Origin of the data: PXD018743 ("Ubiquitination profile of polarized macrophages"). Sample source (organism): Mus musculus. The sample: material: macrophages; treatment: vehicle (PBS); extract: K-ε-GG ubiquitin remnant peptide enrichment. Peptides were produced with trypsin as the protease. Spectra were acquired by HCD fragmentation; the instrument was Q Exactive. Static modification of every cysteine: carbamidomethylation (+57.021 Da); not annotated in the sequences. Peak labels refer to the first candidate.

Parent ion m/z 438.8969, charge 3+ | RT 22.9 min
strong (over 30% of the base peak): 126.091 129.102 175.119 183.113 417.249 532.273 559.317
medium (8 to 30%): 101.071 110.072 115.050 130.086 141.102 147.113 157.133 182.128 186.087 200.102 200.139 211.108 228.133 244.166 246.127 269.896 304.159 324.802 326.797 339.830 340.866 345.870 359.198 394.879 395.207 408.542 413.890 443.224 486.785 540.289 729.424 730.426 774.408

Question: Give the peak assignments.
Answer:
  532.273 y4
  175.119 y1
  417.249 y3
  228.133 b2
  774.408 y5
  200.139 a2
  304.159 y2
  101.071 a1
  395.207 b4-H2O
  443.224 y6-NH3++
  211.108 b2-NH3

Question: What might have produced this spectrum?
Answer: QVANQK[+114.0429]DLER
Confidence in the match: 99%

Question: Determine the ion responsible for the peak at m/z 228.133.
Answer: The signal at m/z 228.133 corresponds to b2, namely the first 2 residues (QV), charge 1+.